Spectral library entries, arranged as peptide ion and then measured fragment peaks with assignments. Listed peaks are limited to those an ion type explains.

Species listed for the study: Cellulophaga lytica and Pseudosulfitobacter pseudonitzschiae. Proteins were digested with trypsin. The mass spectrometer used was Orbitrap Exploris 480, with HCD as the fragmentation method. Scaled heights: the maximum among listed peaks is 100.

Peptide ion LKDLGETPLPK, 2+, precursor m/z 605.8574
129.102 100 y1-H2O
130.087 4 y1-NH3
147.113 9 y1
225.160 2 b2-NH3
226.155 10 y2-H2O
242.187 17 b2
244.166 56 y2
339.199 3 b3-H2O
357.211 17 b3
442.300 3 a4
454.303 17 y4
470.300 5 b4
540.807 3 y10-NH3²⁺
549.314 33 y10²⁺
555.352 10 y5
596.850 3 prec-H2O²⁺
597.342 2 prec-NH3²⁺
656.368 3 b6
684.392 4 y6
739.397 2 b7-H2O
741.415 37 y7
757.412 6 b7
854.507 26 y8
939.552 2 a9
951.516 4 y9-H2O
967.538 17 b9
969.526 92 y9
1097.616 3 y10
P(correct): 99%

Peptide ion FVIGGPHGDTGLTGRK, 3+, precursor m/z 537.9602
110.071 2 imm. H
120.081 50 imm. F
129.102 9 y1-H2O
130.087 2 y1-NH3
147.113 3 y1
212.103 1 internal GGP
219.149 56 a2
247.144 21 b2
349.161 3 internal GGPH
455.912 4 y14³⁺
461.284 5 y4
560.799 3 y11-H2O²⁺
569.802 8 y11²⁺
598.313 11 y12²⁺
617.819 4 b13-H2O²⁺
626.824 48 b13²⁺
631.386 3 y6
674.359 6 y14-H2O²⁺
674.860 7 y14-NH3²⁺
683.366 100 y14²⁺
732.439 8 y7
732.900 11 y15²⁺
904.487 16 y9
1041.549 4 y10
P(correct): 99%